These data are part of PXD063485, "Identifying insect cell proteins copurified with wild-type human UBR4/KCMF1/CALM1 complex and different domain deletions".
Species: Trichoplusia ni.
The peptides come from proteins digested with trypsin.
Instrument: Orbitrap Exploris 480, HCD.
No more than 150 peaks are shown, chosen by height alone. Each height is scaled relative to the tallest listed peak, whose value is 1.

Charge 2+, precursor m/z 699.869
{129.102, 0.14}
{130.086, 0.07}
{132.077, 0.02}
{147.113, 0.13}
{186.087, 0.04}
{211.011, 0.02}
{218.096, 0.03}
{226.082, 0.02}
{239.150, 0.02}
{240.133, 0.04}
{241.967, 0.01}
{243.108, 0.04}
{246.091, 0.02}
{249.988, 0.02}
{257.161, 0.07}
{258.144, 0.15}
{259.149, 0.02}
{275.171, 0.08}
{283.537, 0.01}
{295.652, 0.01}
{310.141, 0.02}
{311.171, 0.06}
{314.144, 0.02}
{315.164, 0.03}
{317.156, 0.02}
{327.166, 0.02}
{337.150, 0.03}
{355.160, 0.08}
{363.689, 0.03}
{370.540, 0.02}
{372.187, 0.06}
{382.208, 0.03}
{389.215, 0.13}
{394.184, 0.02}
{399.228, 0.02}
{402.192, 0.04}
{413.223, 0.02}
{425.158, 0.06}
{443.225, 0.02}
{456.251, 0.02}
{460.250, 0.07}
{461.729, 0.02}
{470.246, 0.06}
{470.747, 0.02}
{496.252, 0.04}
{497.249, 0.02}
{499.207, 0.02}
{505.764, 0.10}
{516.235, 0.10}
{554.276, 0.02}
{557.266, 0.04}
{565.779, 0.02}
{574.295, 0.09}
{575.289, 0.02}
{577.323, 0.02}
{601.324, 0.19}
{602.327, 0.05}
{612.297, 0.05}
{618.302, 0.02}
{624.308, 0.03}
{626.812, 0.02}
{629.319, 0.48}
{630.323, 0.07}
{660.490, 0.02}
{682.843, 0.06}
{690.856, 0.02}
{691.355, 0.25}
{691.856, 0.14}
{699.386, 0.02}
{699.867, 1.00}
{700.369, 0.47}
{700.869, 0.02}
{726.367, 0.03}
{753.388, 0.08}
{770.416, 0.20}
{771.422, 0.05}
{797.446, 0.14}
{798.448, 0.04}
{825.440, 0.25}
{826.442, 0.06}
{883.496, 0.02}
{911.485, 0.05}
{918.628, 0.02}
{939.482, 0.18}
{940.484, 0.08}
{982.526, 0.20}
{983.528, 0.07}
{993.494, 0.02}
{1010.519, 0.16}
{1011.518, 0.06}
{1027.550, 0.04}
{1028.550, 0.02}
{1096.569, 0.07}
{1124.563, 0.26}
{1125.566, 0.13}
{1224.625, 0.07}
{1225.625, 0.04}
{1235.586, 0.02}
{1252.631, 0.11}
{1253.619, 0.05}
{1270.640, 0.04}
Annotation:
y1 +K	147.113
y2 +Q	275.171
y3 +N	389.215
y4 +A	460.250
y5 +N	574.295
y7 +PV	770.416
y8 +I	883.496
y10++ +RN	577.323
b2 +NM	246.091
b3 +R	402.192
b4 +N	516.235
b5 +I	629.319
b6 +P	726.367
b6++	363.689
b7 +V	825.440
b7++	413.223
b8 +N	939.482
b8++	470.246
b9 +A	1010.519
b9++	505.764
b10 +N	1124.563
b11 +Q	1252.631
b11++	626.812
y1-H2O	129.102
y1-NH3	130.086
y2-H2O	257.161
y2-NH3	258.144
y3-NH3	372.187
y4-NH3	443.225
y5-NH3	557.266
y7-NH3	753.388
b4-NH3	499.207
b5-NH3	612.297
b8-NH3++	461.729
b9-NH3	993.494
b9-NH3++	497.249
b10-NH3++	554.276
b11-NH3	1235.586
b11-NH3++	618.302
a2	218.096
a5	601.324
a7	797.446
a8	911.485
a9	982.526
a10	1096.569
a11	1224.625
parent-H2O++	690.856
parent-NH3++	691.355
parent++	699.867
int. NA	186.087
int. NQ	243.108
int. PVN	311.171
int. ANQ	314.144
int. PVNA	382.208
int. PVNAN	496.252
int. PVNANQ	624.308
y2-NH3 isotope	259.149
b8++ isotope	470.747
a5 isotope	602.327
b5 isotope	630.323
parent-NH3++ isotope	691.856
parent++ isotope	700.369
parent++ 2nd isotope	700.869
y7 isotope	771.422
a7 isotope	798.448
b7 isotope	826.442
b8 isotope	940.484
a9 isotope	983.528
b9 isotope	1011.518
b10 isotope	1125.566
a11 isotope	1225.625
Ranking:
#1 NMRNIPVNANQK (confidence 0.99)
PTMs: none
Intensity explained: 89%
Bond coverage: 10 of 11
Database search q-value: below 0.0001
Observed mass: 1397.723 Da
Residues the ladder does not order: N1-M2